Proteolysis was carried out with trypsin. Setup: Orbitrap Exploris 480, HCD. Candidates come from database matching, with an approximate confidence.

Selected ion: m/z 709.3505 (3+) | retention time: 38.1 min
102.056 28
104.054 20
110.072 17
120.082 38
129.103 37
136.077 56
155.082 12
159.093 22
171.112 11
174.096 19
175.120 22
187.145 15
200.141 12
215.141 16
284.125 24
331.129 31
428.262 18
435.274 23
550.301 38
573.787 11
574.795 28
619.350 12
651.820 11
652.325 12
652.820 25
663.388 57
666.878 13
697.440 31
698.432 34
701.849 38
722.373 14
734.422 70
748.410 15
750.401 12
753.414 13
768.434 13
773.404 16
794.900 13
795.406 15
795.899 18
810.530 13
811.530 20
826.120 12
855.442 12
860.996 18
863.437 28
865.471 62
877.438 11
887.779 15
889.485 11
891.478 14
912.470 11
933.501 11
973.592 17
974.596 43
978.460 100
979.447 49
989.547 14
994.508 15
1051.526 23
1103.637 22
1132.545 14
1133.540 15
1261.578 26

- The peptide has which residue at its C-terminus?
  R = arginine.

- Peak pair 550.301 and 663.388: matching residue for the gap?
  The gap amounts to 113.087; the matching residue is leucine or isoleucine (L/I) at residue mass 113.084.

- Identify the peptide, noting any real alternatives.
  VRISYEDDPGEMALDFIR
Match confidence: 99%

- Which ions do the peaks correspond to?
  imm E 102.056
imm M 104.054
imm F 120.082
imm Y 136.077
int. PG 155.082
y1 175.120
int. PGE 284.125
y3 435.274
y4 550.301
y10++ 574.795
y5 663.388
y6 734.422
b6 748.410
b7 863.437
y7 865.471
b8 978.460
y8 994.508
y9 1051.526
b10 1132.545
b10 isotope 1133.540
b11 1261.578
Probably co-isolated: TGGDIYIGIVGPVR/2 at m/z 708.90, with b4 331.129, y4 428.262, y7 697.440, y8 810.530, y9 973.592